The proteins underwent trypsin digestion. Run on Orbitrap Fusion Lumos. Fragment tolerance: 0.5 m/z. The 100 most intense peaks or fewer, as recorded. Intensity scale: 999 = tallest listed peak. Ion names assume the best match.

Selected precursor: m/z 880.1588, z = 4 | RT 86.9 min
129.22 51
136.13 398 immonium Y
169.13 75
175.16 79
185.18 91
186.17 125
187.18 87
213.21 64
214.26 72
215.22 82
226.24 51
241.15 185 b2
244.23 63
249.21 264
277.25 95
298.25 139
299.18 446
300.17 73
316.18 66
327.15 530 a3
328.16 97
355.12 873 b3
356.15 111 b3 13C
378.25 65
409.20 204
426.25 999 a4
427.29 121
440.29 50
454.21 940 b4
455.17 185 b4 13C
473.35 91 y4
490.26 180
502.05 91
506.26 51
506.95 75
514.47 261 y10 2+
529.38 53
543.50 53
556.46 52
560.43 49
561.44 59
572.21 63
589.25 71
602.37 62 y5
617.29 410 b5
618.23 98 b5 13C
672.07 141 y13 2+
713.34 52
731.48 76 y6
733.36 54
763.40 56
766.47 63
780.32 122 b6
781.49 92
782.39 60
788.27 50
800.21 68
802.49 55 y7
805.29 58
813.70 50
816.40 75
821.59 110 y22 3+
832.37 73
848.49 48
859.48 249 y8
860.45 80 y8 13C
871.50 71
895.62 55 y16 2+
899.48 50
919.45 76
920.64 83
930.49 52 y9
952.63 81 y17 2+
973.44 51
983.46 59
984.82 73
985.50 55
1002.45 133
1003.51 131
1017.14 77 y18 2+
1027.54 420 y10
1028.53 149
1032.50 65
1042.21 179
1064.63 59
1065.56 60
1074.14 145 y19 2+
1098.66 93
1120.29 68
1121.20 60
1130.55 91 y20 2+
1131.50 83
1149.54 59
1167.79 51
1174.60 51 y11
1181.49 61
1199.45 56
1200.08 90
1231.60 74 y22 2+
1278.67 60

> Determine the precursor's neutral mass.
From (m/z − 1.00728) × 4 we get 3516.606 Da.

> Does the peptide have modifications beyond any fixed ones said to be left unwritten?
Yes, cyclisation to pyroglutamate on the N-terminus, oxidation on M17 and oxidation on M20.

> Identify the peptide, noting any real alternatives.
(-17.03)-QENVYYYITTLNENYHM(+15.99)PAM(+15.99)PAGAEEGIRK
Confidence in the match: 99%

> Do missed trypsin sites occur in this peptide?
1, namely after R29.

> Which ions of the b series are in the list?
b2, b3, b4, b5 and b6.

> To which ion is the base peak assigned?
The peak at m/z 426.25 is assigned to a4, which represents the first 4 residues (QENV), charge 1+, minus CO.

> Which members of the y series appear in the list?
y4, y5, y6, y7, y8, y9, y10, y11, y13, y16, y17, y18, y19, y20 and y22.